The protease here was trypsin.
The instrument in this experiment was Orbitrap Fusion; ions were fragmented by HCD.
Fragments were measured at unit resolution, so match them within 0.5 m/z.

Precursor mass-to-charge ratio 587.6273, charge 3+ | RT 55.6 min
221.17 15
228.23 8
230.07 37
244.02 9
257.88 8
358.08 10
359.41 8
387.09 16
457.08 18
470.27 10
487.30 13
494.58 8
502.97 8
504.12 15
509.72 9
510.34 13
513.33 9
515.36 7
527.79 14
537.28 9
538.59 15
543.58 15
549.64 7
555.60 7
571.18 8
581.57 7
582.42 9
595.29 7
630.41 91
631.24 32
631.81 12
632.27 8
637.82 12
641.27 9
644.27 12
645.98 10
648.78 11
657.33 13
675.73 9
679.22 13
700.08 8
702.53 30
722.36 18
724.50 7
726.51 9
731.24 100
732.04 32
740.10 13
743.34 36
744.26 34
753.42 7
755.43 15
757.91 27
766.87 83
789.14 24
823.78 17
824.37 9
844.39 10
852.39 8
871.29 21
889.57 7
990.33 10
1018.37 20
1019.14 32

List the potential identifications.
{"GGDAGNRENFINELVR": 0.99}

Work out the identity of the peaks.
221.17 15 none
228.23 8 none
230.07 37 b3
244.02 9 none
257.88 8 none
358.08 10 b5
359.41 8 none
387.09 16 y3
457.08 18 none
470.27 10 none
487.30 13 none
494.58 8 none
502.97 8 y8^2
504.12 15 none
509.72 9 b10^2
510.34 13 none
513.33 9 none
515.36 7 none
527.79 14 none
537.28 9 none
538.59 15 none
543.58 15 none
549.64 7 y14^3
555.60 7 none
571.18 8 none
581.57 7 p-18^3
582.42 9 none
595.29 7 none
630.41 91 y5
631.24 32 y5 iso1
631.81 12 none
632.27 8 none
637.82 12 none
641.27 9 none
644.27 12 none
645.98 10 none
648.78 11 none
657.33 13 none
675.73 9 none
679.22 13 none
700.08 8 none
702.53 30 y11^2
722.36 18 none
724.50 7 none
726.51 9 none
731.24 100 y12^2
732.04 32 none
740.10 13 none
743.34 36 y6
744.26 34 none
753.42 7 none
755.43 15 none
757.91 27 none
766.87 83 y13^2
789.14 24 none
823.78 17 y14^2
824.37 9 none
844.39 10 none
852.39 8 y15^2
871.29 21 b9
889.57 7 none
990.33 10 none
1018.37 20 b10
1019.14 32 none

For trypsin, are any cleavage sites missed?
1 missed, following R7.